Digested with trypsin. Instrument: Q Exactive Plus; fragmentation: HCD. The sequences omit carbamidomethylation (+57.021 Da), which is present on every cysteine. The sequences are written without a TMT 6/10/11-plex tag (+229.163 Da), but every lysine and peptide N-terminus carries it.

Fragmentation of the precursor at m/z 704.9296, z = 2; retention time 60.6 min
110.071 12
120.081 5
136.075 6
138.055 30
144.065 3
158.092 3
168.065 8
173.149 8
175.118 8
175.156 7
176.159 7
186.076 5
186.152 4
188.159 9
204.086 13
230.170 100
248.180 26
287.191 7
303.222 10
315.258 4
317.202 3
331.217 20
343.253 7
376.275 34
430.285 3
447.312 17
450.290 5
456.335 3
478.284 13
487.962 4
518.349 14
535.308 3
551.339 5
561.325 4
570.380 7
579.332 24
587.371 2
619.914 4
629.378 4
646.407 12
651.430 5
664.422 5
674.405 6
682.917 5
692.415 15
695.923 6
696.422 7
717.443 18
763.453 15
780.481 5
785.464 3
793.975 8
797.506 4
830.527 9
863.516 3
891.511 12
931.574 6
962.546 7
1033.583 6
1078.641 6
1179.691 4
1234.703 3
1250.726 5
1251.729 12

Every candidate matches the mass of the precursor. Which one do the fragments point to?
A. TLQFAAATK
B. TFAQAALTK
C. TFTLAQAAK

C (TFTLAQAAK). Totals of matched b and y ions: 4 for A, 6 for B and 16 for C.

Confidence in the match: 99%
Fragment matches:
y1 +K	376.275
y2 +A	447.312
y3 +A	518.349
y4 +Q	646.407
y5 +A	717.443
y6 +L	830.527
y7 +T	931.574
y8 +F	1078.641
b1 +T	331.217
b2 +F	478.284
b3 +T	579.332
b4 +L	692.415
b5 +A	763.453
b6 +Q	891.511
b7 +A	962.546
b8 +A	1033.583
y2-NH3	430.285
y4-NH3	629.378
b3-H2O	561.325
b4-H2O	674.405
a1	303.222
a2	450.290
a3	551.339
a4	664.422
a6	863.516
precursor-H2O 2+	695.923
precursor-NH3 2+	696.422
immonium F	120.081
tag ion	230.170